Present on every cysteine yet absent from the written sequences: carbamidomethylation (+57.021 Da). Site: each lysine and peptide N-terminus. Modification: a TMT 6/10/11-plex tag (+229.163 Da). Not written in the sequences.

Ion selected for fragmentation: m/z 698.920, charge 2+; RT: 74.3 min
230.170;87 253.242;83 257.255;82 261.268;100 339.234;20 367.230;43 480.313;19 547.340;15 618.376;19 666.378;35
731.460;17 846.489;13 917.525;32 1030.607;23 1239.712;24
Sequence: HIADLAGNK
Assignment confidence: 99%
Next best: nothing close
Modified residues: only the fixed ones
Intensity explained: 53%
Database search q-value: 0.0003
What each peak is: whole tag 230.170 | b1 367.230 | b4 666.378 | y7 917.525 | y8 1030.607 | a1 339.234 | y4 618.376 | b2 480.313 | y5 731.460 | y3 547.340 | y6 846.489

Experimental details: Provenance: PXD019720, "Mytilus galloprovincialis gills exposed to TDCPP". Sample: Mytilus galloprovincialis. Sample details: run type: fraction series; material: gills; mixed conditions: control, solvent control (acetone) and TDCPP 10 µg/L at 7 and 28 days; extract: high pH reversed-phase peptide fraction; fraction: fraction 5. enzyme=trypsin. Measured on LTQ Orbitrap Elite.